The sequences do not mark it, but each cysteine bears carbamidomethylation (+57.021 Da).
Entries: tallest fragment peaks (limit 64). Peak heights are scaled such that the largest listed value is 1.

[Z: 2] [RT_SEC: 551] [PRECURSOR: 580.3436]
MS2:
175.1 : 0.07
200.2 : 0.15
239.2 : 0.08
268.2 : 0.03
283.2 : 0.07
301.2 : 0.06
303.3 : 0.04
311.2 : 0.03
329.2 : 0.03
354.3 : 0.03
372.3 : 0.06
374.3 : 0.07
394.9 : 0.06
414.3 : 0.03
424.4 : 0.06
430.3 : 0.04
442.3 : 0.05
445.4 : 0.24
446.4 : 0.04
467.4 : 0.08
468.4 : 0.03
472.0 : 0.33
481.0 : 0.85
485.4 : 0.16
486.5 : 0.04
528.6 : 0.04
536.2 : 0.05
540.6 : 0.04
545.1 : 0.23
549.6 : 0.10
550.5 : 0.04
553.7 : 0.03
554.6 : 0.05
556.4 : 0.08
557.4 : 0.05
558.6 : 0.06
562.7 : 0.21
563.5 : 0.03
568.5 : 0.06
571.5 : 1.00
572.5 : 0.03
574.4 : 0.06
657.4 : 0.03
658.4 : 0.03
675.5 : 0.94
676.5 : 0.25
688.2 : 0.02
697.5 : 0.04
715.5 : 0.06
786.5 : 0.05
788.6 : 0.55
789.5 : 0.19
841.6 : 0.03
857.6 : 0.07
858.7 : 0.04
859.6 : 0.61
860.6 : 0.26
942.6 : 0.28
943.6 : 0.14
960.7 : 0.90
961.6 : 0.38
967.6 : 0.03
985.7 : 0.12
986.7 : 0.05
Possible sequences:
- AKTALTEAAKR - 0.99
Chemical formula: C49H90N16O16 | Monoisotopic mass: 1158.6721 Da | Error: +0.5 ppm | Intensity explained: 87% | Backbone bonds with an ion: 10 of 10 | Source protein: Small ribosomal subunit protein bS20 (rpsT, P21477) | Location: 47-57 | Organism: Bacillus subtilis | Neutral mass: 1158.673 Da | Residues the ladder does not order: none
Identified fragments: y1 (175.1) | b2 (200.2) | b3-H2O (283.2) | b3 (301.2) | y2 (303.3) | b4-H2O (354.3) | b4 (372.3) | y3 (374.3) | y7²⁺ (394.9) | y8²⁺ (430.3) | y4 (445.4) | y4 isotope (446.4) | b5-H2O (467.4) | y9-H2O²⁺ (472.0) | y9²⁺ (481.0) | b5 (485.4) | b5 isotope (486.5) | y10²⁺ (545.1) | y5-H2O (556.4) | b6-H2O (568.5) | prec-H2O²⁺ (571.5) | y5 (574.4) | y6-H2O (657.4) | y6 (675.5) | y6 isotope (676.5) | b7-H2O (697.5) | b7 (715.5) | b8 (786.5) | y7 (788.6) | y7 isotope (789.5) | y8-H2O (841.6) | b9 (857.6) | b9 isotope (858.7) | y8 (859.6) | y8 isotope (860.6) | y9-H2O (942.6) | y9 (960.7) | y9 isotope (961.6) | b10-H2O (967.6) | b10 (985.7) | b10 isotope (986.7)

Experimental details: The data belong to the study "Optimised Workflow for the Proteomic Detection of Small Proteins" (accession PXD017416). The sample material stems from Bacillus subtilis subsp. subtilis str. 168. Sample details: strain: 168 trp+; material: cells (intracellular proteins); extract: Arg-C digest; method: LTQ Orbitrap Elite, CID. Peptide fragmentation: CID. Fragment m/z values are accurate only to about 0.5.